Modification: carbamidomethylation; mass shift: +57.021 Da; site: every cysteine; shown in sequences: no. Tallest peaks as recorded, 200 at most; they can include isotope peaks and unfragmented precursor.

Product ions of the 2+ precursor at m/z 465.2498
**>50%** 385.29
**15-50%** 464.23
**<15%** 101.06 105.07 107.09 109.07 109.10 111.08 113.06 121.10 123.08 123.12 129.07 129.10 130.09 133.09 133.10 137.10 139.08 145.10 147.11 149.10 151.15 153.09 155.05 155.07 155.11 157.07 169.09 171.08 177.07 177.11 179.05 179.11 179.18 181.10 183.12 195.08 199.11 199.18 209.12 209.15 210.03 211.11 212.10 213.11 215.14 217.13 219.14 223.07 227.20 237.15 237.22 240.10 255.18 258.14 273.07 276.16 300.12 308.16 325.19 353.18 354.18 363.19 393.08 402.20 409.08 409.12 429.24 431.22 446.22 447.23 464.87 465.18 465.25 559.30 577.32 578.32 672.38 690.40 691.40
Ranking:
1. (-17.03)-QQLLTSEK: high
Chemical formula: C40H68N10O15 | Calculated mass: 928.4866 Da | Mass error: -1.6 ppm | Bonds covered: 5 of 7 | From protein: L-serine dehydratase (VC_1300, Q9KSF6) | Protein positions: 245-252 | Precursor neutral mass: 928.485 Da | Order not shown by the fragments: Q1-Q2, L4-T5
Explained peaks: 147.11 y1, 276.16 y2, 363.19 y3, 577.32 y5, 690.40 y6, 240.10 b2, 353.18 b3, 129.10 y1-H2O, 130.09 y1-NH3, 258.14 y2-H2O, 446.22 y4-H2O, 559.30 y5-H2O, 223.07 b2-NH3, 212.10 a2, 325.19 a3, 465.25 p^2, 354.18 b3 isotope, 447.23 y4-H2O isotope, 578.32 y5 isotope, 691.40 y6 isotope

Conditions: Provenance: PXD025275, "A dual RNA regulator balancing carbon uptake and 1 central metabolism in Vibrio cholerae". The biological source of the sample is Vibrio cholerae O1 biovar El Tor str. N16961. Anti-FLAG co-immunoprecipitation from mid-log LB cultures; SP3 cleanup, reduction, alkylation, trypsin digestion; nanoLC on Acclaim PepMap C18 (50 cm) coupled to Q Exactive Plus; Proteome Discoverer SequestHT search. Recorded for this sample: material: cell lysate immunoprecipitate; genotype: wild type with empty vector control; treatment: anti-FLAG pull-down; medium: LB; time: mid-log phase. Protein digestion was performed with trypsin. Which instrument and fragmentation? Q Exactive Plus and HCD.